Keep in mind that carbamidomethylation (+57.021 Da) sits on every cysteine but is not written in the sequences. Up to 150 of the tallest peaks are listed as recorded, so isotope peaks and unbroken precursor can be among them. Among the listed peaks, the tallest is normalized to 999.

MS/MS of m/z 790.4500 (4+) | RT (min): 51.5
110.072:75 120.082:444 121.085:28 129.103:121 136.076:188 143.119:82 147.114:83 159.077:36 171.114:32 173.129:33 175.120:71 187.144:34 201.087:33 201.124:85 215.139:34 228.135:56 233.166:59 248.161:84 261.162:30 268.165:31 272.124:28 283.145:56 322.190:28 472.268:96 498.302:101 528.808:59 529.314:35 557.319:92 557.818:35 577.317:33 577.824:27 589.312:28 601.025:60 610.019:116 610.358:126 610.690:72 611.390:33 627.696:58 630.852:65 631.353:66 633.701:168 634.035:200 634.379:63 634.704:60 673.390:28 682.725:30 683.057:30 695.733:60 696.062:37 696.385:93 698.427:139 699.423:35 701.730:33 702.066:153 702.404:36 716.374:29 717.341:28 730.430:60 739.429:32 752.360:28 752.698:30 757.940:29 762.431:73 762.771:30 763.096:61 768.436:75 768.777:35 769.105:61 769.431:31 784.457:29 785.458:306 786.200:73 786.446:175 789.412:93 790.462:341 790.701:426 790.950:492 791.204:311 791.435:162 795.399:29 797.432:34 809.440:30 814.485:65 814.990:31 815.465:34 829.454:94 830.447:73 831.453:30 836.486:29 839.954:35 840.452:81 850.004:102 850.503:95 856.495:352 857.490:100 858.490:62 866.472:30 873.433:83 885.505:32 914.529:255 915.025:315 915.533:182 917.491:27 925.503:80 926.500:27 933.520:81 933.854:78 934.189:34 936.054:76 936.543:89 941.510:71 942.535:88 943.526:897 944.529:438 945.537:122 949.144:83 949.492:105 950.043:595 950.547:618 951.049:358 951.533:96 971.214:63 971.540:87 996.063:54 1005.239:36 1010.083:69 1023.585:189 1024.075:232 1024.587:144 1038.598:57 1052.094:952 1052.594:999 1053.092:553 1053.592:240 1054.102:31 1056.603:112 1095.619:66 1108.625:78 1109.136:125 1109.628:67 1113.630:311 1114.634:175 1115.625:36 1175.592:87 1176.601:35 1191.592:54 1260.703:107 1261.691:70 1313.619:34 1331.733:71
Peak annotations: 110.072: Imm-H | 120.082: Imm-F | 121.085: Imm-F M+1 | 129.103: y1-H2O | 136.076: Imm-Y | 143.119: internal-GI-CO | 147.114: y1 | 159.077: internal-SA | 171.114: internal-GI | 173.129: internal-IS-CO | 187.144: internal-LT-CO | 201.087: internal-AE | 201.124: internal-IS | 215.139: internal-LT | 228.135: internal-VQ | 248.161: y2 | 272.124: internal-AEA | 472.268: y9²⁺ | 498.302: y4 | 528.808: y10²⁺ | 529.314: y10²⁺ M+1 | 557.319: y11²⁺ | 557.818: y11²⁺ M+1 | 610.019: b15³⁺ | 610.358: b15³⁺ M+1 | 610.690: b15³⁺ M+2 | 611.390: y5 | 630.852: y12²⁺ | 631.353: y12²⁺ M+1 | 633.701: b16³⁺ | 634.035: b16³⁺ M+1 | 682.725: b17³⁺ | 683.057: b17³⁺ M+1 | 698.427: y6 | 701.730: b18³⁺ | 739.429: b19³⁺ | 757.940: b12²⁺ | 768.436: b20³⁺ | 768.777: b20³⁺ M+1 | 769.105: b20³⁺ M+2 | 785.458: y7 | 786.200: precursor-NH3⁴⁺ | 786.446: precursor-NH3⁴⁺ M+1 | 814.485: b13²⁺ | 814.990: b13²⁺ M+1 | 850.004: b14²⁺ | 850.503: b14²⁺ M+1 | 856.495: y8 | 914.529: b15²⁺ | 915.025: b15²⁺ M+1 | 915.533: b15²⁺ M+2 | 925.503: y9-H2O | 926.500: y9-H2O M+1 | 933.520: b25³⁺ | 933.854: b25³⁺ M+1 | 934.189: b25³⁺ M+2 | 943.526: y9 | 944.529: y9 M+1 | 945.537: y9 M+2 | 950.043: b16²⁺ | 950.547: b16²⁺ M+1 | 951.049: b16²⁺ M+2 | 971.214: b26³⁺ | 971.540: b26³⁺ M+1 | 1023.585: b17²⁺ | 1038.598: y10-H2O | 1052.094: b18²⁺ | 1052.594: b18²⁺ M+1 | 1053.092: b18²⁺ M+2 | 1053.592: precursor³⁺ | 1056.603: y10 | 1095.619: y11-H2O | 1108.625: b19²⁺ | 1109.136: b19²⁺ M+1 | 1109.628: b19²⁺ M+2 | 1113.630: y11 | 1114.634: y11 M+1 | 1260.703: y12 | 1331.733: y13
Suggested sequence: LYREVRQKVQLTIAEAFGISASSLHLTK [0.99]
Modifications: none | Formula: C142H236N40O41 | Monoisotopic mass: 3157.7612 Da | Intensity explained: 70% | Bonds covered: 16 of 27 | Neutral mass: 3157.771 Da | Residues the ladder does not order: L1-T12

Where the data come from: Species of origin: Homo sapiens. Proteolysis was carried out with trypsin. Spectra were acquired by HCD fragmentation.